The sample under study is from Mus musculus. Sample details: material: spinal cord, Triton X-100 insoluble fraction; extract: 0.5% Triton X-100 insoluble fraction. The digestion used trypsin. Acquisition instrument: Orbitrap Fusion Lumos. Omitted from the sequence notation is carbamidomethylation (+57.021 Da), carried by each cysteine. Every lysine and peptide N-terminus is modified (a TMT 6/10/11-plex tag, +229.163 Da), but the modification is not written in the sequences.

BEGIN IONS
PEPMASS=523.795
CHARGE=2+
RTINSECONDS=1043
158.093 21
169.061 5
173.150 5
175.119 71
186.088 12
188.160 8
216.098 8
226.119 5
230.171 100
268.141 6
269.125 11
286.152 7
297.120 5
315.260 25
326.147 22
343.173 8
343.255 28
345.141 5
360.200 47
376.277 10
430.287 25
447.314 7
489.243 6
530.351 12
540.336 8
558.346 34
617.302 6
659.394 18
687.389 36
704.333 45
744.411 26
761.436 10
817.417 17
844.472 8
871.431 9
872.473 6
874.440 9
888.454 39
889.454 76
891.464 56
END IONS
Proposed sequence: ISQEGQR (prob. 99%)
Elemental formula: C40[13C]4H76N13[15N]O15; Share of listed intensity explained: 65%; Backbone bonds with an ion: 6 of 6; Organism: Mus musculus; Residues whose order the peaks leave open: none
Fragment ions: 230.171 cleaved tag, 175.119 y1, 360.200 y3, 704.333 y6, 687.389 b4, 558.346 b3, 343.255 b1, 744.411 b5, 430.287 b2, 315.260 a1, 158.093 y1-NH3, 659.394 a4, 186.088 GQ internal, 530.351 a3, 540.336 b3-H2O, 216.098 SQ internal, 844.472 a6, 343.173 y3-NH3, 286.152 y2-NH3, 617.302 y5, 489.243 y4, 872.473 b6, 345.141 SQE internal